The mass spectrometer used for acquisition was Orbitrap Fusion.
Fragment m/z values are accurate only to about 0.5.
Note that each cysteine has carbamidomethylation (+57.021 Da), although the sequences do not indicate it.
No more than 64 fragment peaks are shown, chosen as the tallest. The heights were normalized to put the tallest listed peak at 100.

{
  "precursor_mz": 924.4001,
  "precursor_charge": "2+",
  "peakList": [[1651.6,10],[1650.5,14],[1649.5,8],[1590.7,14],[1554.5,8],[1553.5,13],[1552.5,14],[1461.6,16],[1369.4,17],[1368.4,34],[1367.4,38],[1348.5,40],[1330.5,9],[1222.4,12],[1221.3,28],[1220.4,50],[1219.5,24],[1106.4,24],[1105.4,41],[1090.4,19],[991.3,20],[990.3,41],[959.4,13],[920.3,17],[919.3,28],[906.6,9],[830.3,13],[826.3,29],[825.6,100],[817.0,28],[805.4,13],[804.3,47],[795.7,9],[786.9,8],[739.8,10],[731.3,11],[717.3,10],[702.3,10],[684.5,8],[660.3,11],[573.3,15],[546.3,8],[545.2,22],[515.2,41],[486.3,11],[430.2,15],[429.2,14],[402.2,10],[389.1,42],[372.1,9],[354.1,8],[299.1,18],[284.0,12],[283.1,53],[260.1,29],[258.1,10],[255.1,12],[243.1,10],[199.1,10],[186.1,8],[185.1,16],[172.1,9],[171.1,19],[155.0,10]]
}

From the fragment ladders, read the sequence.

The neutral mass of the precursor (m/z 924.4001, 2+) is 1846.786 Da.

We read the y series from the C-terminus, starting from water plus a proton (19.018):
y(n) 185.1: +166.1 = a stretch that the mass alone does not identify
y(n) 299.1: +114.0 = N
y(n) 515.2: +216.1 = perhaps D + T, or E + S (order unknown)
y(n) 717.3: +202.1 = perhaps A + M, or D + S, or T + T (order unknown)
y(n) 804.3: +87.0 = S
y(n) 919.3: +115.0 = D
y(n) 990.3: +71.0 = A
y(n) 1105.4: +115.1 = D
y(n) 1220.4: +115.0 = D
y(n) 1367.4: +147.0 = F
y(n) 1552.5: +185.1 = perhaps A + N, or G + K/Q (order unknown)
y(n) 1649.5: +97.0 = P
Between the last y ion and the whole peptide (MH+): 198.3 = perhaps P + T, or V + V (order unknown)

That gives <198.3>P<185.1>FDDADS<202.1><216.1>N<166.1>; these steps do not settle the rest.

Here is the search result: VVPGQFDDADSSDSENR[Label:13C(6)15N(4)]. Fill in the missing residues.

- VV: calculated 198.137, observed 198.3
- GQ: calculated 185.080, observed 185.1
- SD: calculated 202.059, observed 202.1
- SE: calculated 216.075, observed 216.1
- R[Label:13C(6)15N(4)]: calculated 166.109, observed 166.1
Whole peptide: calculated 1846.784 Da, measured 1846.786.

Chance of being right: 99%
Peaks accounted for:
y1+	185.1
y2+	299.1
y4+	515.2
y6+	717.3
y7+	804.3
y8+	919.3
y9+	990.3
y10+	1105.4
y11+	1220.4
y12+	1367.4
y12++	684.5
y14+	1552.5
y15+	1649.5
y15++	825.6
b2+	199.1
a2+	171.1
a8+	830.3
y7+ M+1	805.4
y8+ M+1	920.3
y9+ M+1	991.3
y10+ M+1	1106.4
y11+ M+1	1221.3
y12+ M+1	1368.4
y14+ M+1	1553.5